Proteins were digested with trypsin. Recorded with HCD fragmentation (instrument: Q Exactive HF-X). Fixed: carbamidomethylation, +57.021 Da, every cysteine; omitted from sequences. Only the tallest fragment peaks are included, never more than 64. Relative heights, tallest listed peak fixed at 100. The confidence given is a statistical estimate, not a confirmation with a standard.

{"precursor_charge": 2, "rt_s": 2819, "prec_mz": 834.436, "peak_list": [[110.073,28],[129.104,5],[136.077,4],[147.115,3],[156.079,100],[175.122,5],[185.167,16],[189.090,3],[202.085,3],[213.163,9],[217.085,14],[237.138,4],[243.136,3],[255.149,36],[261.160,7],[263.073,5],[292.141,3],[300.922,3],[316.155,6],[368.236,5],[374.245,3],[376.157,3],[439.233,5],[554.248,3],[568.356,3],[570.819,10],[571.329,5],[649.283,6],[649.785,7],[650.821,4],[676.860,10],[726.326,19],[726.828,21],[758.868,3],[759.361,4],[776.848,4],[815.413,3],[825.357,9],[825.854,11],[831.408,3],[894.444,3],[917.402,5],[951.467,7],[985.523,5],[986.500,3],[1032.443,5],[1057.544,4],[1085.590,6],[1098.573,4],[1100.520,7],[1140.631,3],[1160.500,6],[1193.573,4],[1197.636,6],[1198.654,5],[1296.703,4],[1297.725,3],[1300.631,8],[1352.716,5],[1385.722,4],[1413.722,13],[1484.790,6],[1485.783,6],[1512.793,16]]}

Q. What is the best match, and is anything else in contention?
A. TDVPDFRPGDTVIVH (99%)

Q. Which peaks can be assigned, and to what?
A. 110.07: immonium H | 156.08: y(1)+ | 185.17: VI-CO internal | 189.09: a(2)+ | 213.16: VI internal | 217.09: b(2)+ | 237.14: y(2)-H2O+ | 255.15: y(2)+ | 316.16: b(3)+ | 368.24: y(3)+ | 568.36: y(5)+ | 570.82: y(10)++ | 650.82: b(12)++ | 676.86: y(12)++ | 831.41: b(7)+ | 1100.52: b(10)+ | 1140.63: y(10)+ | 1300.63: b(12)+ | 1352.72: y(12)+ | 1385.72: a(13)+ | 1413.72: b(13)+ | 1484.79: a(14)+ | 1485.78: a(14)+ 13C | 1512.79: b(14)+

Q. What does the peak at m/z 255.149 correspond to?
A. The signal at m/z 255.149 is annotated y(2)+: the last 2 residues (VH), charge 1+.

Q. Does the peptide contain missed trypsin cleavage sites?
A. No missed cleavages.